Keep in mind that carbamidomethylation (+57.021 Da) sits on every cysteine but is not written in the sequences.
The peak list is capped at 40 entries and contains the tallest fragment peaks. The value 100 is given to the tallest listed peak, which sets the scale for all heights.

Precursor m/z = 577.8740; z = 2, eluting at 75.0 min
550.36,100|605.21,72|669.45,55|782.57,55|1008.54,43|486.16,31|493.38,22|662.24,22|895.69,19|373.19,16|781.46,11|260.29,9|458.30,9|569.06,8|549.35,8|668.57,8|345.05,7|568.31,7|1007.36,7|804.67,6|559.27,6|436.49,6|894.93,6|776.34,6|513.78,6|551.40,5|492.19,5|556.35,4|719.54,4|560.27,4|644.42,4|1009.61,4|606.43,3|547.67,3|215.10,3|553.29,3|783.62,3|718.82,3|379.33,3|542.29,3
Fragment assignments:
260.29,y_2
373.19,y_3
569.06,prec-H2O²⁺
782.57,b_6
783.62,b_6+i
895.69,b_7
1008.54,b_8
1009.61,b_8+i
Peptide: ENRIIRLLK, 80% / something unlisted, 20%
Measured neutral mass: 1153.733 Da

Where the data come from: The sample material stems from Saccharomyces cerevisiae. Experimental condition: run type: fraction series; material: mother cells; time: one synchronized cell cycle from virgin G1 cells; fraction: 23. The peptides come from proteins digested with trypsin. Tandem mass spectra were obtained on LTQ Orbitrap. Fragment masses are of low resolution, good to about 0.5 m/z.